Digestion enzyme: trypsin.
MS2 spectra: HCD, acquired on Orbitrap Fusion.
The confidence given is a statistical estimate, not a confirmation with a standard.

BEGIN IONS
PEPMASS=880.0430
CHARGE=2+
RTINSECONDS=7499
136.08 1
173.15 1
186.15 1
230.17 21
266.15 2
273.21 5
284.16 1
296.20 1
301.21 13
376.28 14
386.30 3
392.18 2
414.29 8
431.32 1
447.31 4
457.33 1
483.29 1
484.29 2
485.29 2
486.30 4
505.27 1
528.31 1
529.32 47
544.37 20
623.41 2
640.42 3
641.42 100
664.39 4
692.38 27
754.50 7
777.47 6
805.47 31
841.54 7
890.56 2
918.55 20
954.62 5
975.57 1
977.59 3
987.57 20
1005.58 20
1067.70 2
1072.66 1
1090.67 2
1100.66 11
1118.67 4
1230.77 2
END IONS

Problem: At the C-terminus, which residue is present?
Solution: Lysine (K).

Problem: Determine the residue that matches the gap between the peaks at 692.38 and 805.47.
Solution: Difference 113.09, in line with leucine or isoleucine (L/I) (residue mass 113.08).

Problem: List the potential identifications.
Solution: (tmt)-ALDYLLSLPPAK(tmt) (confident)

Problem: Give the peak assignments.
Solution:
mz,ion
136.08,immonium Y
230.17,tag ion
266.15,PPA internal
273.21,a1
301.21,b1
376.28,y1
386.30,a2
392.18,LDY internal
414.29,b2
447.31,y2
505.27,LDYL internal
529.32,b3
544.37,y3
623.41,y4-H2O
641.42,y4
664.39,a4
692.38,b4
754.50,y5
777.47,a5
805.47,b5
841.54,y6
890.56,a6
918.55,b6
954.62,y7
977.59,a7
987.57,b7-H2O
1005.58,b7
1067.70,y8
1090.67,a8
1100.66,b8-H2O
1118.67,b8
1230.77,y9

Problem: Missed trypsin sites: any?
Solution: Missed sites: 0.